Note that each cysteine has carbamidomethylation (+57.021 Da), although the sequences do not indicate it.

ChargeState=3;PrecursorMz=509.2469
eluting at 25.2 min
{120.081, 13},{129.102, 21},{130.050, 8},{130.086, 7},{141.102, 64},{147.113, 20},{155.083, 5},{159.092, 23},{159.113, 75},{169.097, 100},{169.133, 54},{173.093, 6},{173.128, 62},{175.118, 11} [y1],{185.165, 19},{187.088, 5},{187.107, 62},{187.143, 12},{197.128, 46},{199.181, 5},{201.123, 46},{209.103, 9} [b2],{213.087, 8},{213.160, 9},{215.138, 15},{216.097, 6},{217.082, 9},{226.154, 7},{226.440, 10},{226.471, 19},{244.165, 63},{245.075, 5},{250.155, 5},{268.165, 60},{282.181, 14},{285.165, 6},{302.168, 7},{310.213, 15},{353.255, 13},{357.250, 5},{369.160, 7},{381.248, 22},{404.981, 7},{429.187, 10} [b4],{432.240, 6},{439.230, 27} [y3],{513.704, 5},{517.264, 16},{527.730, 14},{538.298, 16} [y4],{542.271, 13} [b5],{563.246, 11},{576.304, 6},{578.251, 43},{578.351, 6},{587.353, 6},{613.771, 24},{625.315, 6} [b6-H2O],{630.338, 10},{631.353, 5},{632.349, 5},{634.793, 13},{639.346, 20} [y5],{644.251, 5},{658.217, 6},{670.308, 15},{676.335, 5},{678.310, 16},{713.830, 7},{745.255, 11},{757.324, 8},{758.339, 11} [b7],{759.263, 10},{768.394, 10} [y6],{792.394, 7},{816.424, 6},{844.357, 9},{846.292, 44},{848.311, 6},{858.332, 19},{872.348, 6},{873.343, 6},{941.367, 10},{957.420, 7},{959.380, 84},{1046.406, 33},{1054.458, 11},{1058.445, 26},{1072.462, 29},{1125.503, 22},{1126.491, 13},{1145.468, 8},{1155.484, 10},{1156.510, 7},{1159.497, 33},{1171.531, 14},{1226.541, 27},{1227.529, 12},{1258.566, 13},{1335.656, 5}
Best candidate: HAYGLTDETVTYR, probability 0.90
Molecular formula: C67H100N18O23 | Error: -1.3 ppm | Bonds covered: 8 of 12 | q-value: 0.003 | Observed mass: 1524.719 Da | Order taken from the database: H1-A2, Y3-G4, T6-D7, T11-Y12

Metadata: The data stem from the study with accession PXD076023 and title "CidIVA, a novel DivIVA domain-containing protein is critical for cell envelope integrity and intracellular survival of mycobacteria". Recorded for this sample: organism: Mycobacterium smegmatis; material: cell lysate immunoprecipitate; treatment: anti-FLAG pull-down; time: 12 h growth. Enzyme: trypsin. Instrument used: orbitrap. Fragmentation used: HCD.